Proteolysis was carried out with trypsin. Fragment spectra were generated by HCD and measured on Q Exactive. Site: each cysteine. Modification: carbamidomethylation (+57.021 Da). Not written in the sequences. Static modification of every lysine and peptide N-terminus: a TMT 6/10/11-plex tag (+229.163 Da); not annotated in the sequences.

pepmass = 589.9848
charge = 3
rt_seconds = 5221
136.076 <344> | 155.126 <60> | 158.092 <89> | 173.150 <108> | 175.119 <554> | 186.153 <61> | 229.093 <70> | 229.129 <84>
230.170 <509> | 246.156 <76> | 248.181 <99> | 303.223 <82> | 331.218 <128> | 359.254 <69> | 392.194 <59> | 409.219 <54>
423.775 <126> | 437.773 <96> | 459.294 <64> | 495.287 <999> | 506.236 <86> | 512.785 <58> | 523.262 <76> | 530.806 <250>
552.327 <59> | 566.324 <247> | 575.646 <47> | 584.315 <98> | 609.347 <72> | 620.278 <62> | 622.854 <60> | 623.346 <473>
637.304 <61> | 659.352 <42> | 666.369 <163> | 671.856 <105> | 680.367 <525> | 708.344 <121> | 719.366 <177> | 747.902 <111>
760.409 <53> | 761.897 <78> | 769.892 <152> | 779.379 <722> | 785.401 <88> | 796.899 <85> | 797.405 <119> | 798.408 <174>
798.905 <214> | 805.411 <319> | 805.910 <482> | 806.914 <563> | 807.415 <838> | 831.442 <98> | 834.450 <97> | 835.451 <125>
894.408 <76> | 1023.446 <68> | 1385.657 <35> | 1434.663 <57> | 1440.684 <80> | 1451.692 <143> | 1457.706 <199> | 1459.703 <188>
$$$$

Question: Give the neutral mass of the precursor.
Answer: 1766.933 Da, calculated as (m/z − 1.00728) × 3.

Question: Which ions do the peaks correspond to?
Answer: 175.119 [y1+] | 246.156 [y2+] | 409.219 [y3+] | 523.262 [y4+] | 637.304 [y5+] | 708.344 [y6+] | 779.379 [y7+] | 894.408 [y8+] | 1023.446 [y9+] | 719.366 [y11++] | 331.218 [b1+] | 437.773 [b4++] | 495.287 [b5++] | 530.806 [b6++] | 566.324 [b7++] | 623.346 [b8++] | 680.367 [b9++] | 761.897 [b10++] | 158.092 [y1-NH3+] | 229.129 [y2-NH3+] | 392.194 [y3-NH3+] | 506.236 [y4-NH3+] | 620.278 [y5-NH3+] | 671.856 [b9-NH3++] | 303.223 [a1+] | 229.093 [internal NN] | 659.352 [internal GKED] | 136.076 [imm. Y] | 230.170 [tag ion]

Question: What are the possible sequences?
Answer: TGKEDAANNYAR
How sure: very strong

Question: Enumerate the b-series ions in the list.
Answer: b1, b4, b5, b6, b7, b8, b9 and b10.